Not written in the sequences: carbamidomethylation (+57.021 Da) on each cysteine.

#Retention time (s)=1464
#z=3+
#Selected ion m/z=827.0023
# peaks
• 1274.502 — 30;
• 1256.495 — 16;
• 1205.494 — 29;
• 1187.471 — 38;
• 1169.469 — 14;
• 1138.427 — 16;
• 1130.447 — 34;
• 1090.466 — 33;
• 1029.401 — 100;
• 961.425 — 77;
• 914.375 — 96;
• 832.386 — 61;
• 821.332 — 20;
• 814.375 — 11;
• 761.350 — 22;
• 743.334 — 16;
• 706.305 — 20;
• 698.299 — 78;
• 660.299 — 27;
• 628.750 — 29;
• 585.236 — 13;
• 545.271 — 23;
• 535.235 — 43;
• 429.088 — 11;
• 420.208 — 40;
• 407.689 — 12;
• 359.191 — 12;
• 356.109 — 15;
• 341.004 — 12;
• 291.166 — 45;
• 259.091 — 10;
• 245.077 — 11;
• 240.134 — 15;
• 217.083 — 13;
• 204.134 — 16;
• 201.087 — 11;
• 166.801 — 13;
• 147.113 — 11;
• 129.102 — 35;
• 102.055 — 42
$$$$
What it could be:
1. KETWDTAEEDSGTDSEYDESGK	0.99
Calculated monoisotopic mass: 2477.9830 Da | Share of listed intensity explained: 94% | Bonds covered: 18 of 21 | From protein: Ubiquitin carboxyl-terminal hydrolase 47 (USP47, Q96K76) | Location: 1003-1024 | Order not fixed by the main ion series: K1-T3, S15-E16
Annotated peaks:
immonium E 102.06
y(1)-H2O 129.10
y(1) 147.11
internal AE 201.09
y(2) 204.13
internal DT 217.08
b(2)-H2O 240.13
internal ED 245.08
internal EE 259.09
y(3) 291.17
b(3) 359.19
b(7)-H2O 2+ 407.69
y(4) 420.21
y(5) 535.24
b(4) 545.27
y(11)-H2O 2+ 585.24
y(12)-H2O 2+ 628.75
b(5) 660.30
y(6) 698.30
b(6)-H2O 743.33
b(6) 761.35
b(7)-H2O 814.38
prec-NH3 3+ 821.33
b(7) 832.39
y(8) 914.38
b(8) 961.43
y(9) 1029.40
b(9) 1090.47
y(10) 1130.45
b(20) 2+ 1138.43
y(11)-H2O 1169.47
y(11) 1187.47
b(10) 1205.49
y(12)-H2O 1256.50
y(12) 1274.50

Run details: The origin of the sample is Homo sapiens. The sample: clinical group: histologically normal; time: adult; material: adrenal gland; extract: basic reversed-phase peptide fractionation; method: basic reversed-phase fractionation, LTQ Orbitrap Velos; fraction: 22. Digestion enzyme: trypsin. Fragmented using HCD.